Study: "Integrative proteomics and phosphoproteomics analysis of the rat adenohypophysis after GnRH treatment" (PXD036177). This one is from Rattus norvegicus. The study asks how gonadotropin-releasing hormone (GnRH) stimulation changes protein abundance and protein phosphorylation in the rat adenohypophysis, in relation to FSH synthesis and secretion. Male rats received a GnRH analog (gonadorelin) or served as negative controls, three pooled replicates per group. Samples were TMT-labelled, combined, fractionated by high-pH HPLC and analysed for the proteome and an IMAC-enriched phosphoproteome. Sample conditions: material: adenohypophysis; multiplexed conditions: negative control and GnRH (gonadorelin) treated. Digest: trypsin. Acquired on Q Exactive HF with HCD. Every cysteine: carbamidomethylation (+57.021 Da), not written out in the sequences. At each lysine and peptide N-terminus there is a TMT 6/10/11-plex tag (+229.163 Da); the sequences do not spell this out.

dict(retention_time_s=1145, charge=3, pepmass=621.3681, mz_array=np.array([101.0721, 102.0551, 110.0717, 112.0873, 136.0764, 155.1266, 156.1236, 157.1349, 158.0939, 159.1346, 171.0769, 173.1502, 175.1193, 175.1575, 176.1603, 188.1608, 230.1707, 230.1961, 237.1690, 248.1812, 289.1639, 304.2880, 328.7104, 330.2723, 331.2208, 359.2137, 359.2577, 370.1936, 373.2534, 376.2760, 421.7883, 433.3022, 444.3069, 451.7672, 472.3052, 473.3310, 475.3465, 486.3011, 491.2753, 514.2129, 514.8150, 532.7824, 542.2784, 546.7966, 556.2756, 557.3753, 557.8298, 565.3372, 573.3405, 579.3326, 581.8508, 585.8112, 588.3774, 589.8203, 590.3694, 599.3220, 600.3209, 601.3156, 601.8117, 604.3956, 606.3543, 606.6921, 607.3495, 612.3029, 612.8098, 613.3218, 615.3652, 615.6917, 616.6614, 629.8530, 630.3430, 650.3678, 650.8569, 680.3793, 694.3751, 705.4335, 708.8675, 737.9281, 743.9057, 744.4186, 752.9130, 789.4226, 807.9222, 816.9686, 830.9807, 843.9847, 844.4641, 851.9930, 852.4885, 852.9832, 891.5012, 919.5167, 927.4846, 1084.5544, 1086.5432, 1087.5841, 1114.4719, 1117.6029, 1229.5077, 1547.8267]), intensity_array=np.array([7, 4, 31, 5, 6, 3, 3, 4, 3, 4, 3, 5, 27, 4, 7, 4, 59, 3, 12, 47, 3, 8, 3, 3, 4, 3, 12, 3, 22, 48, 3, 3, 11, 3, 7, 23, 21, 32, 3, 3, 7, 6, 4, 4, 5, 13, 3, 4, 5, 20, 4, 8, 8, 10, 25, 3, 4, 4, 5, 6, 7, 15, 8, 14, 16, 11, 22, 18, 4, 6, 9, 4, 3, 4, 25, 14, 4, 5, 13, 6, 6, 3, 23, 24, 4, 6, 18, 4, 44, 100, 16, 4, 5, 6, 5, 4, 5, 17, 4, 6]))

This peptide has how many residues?
Its length is 11 residues.

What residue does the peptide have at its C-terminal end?
That is lysine (K).

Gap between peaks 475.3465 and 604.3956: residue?
Measured gap 129.0491 versus residue mass 129.0426: a match to glutamate (E).

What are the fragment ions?
y1: 376.2760
y2: 475.3465
y3: 604.3956
y4: 705.4335
y6: 891.5012
y8: 1117.6029
y9^2: 737.9281
b3^2: 373.2534
b5^2: 486.3011
b6^2: 514.8150
b7^2: 579.3326
b8^2: 629.8530
b9^2: 694.3751
b10^2: 743.9057
precursor-H2O^3: 615.3652
precursor-NH3^3: 615.6917
internal PEGET: 514.2129
Imm-E: 102.0551
tag ion: 230.1707

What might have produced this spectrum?
GTKPEGETEVK - 99%

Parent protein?
Spermatid perinuclear RNA-binding protein (Strbp, Q9JKU6), residues 55 to 65.

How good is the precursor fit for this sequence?
The calculated m/z comes out at 621.3661, for an error of +3.2 ppm.

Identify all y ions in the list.
y1, y2, y3, y4, y6, y8 and y9.

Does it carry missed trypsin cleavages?
No missed cleavages.